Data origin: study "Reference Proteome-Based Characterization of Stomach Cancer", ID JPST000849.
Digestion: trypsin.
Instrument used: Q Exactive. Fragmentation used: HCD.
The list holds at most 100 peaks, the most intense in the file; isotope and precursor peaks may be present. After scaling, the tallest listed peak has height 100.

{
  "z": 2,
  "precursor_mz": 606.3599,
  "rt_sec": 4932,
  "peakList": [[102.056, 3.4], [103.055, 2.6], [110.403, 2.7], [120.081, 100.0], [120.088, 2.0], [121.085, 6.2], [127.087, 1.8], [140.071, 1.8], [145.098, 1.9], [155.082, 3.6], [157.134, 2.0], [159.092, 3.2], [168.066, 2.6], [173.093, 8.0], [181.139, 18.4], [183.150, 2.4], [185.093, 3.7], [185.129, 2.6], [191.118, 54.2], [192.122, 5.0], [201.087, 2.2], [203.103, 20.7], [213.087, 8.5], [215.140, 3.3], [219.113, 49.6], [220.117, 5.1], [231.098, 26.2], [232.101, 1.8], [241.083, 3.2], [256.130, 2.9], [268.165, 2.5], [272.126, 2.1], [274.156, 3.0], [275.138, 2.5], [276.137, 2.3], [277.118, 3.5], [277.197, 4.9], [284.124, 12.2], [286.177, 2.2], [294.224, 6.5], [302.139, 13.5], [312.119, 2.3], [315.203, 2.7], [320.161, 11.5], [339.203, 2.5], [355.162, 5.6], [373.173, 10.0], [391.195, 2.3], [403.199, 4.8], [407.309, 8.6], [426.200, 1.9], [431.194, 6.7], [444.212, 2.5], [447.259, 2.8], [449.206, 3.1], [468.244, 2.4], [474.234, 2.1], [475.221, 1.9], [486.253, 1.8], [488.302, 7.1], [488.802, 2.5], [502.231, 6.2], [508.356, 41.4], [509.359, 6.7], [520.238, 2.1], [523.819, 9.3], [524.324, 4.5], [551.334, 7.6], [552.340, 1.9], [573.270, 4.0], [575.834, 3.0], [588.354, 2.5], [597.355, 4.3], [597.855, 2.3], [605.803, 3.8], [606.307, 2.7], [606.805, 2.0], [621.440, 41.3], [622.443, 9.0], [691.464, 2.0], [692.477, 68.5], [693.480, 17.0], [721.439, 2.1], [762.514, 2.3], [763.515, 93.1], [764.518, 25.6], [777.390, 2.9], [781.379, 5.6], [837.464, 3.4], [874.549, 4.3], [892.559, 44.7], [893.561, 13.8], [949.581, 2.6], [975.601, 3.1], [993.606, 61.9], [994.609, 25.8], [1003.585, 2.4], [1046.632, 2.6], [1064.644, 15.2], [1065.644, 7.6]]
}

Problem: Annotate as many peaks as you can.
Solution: 181.14 [y1]; 294.22 [y2]; 407.31 [y3]; 508.36 [y4]; 621.44 [y5]; 692.48 [y6]; 763.52 [y7]; 892.56 [y8]; 993.61 [y9]; 1064.64 [y10]; 219.11 [b2]; 320.16 [b3]; 449.21 [b4]; 520.24 [b5]; 277.20 [y2-NH3]; 874.55 [y8-H2O]; 975.60 [y9-H2O]; 488.30 [y9-H2O^2]; 1046.63 [y10-H2O]; 523.82 [y10-H2O^2]; 431.19 [b4-H2O]; 502.23 [b5-H2O]; 573.27 [b6-H2O]; 191.12 [a2]; 597.36 [precursor-H2O^2]; 145.10 [int AT-CO]; 155.08 [int AT-H2O]; 157.13 [int AI-CO]; 173.09 [int AT]; 185.13 [int AI]; 201.09 [int EA]; 203.10 [int TE-CO]; 213.09 [int TE-H2O]; 215.14 [int IT]; 231.10 [int TE]; 268.17 [int AIT-H2O]; 272.13 [int EAA]; 286.18 [int AIT]; 373.17 [int ATEA]; 102.06 [E immonium]; 120.08 [F immonium]; 121.09 [F immonium isotope]; 192.12 [a2 isotope]; 220.12 [b2 isotope]; 232.10 [int TE isotope]; 488.80 [y9-H2O^2 isotope]; 509.36 [y4 isotope]; 524.32 [y10-H2O^2 isotope]; 597.86 [precursor-H2O^2 isotope]; 622.44 [y5 isotope]; 693.48 [y6 isotope]; 764.52 [y7 isotope]; 893.56 [y8 isotope]; 994.61 [y9 isotope]; 1065.64 [y10 isotope]

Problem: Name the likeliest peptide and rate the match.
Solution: FATEAAITILR(+6.02)
P(correct): 0.99
Close rivals: -

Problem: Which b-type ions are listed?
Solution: b2, b3, b4 and b5.

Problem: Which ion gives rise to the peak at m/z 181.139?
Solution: m/z 181.139 is y1: the last residue (R), charge 1+.

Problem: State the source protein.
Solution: T-complex protein 1 subunit alpha (TCP1, P17987), residues 516 to 526.

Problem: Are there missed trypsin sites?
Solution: No missed cleavages.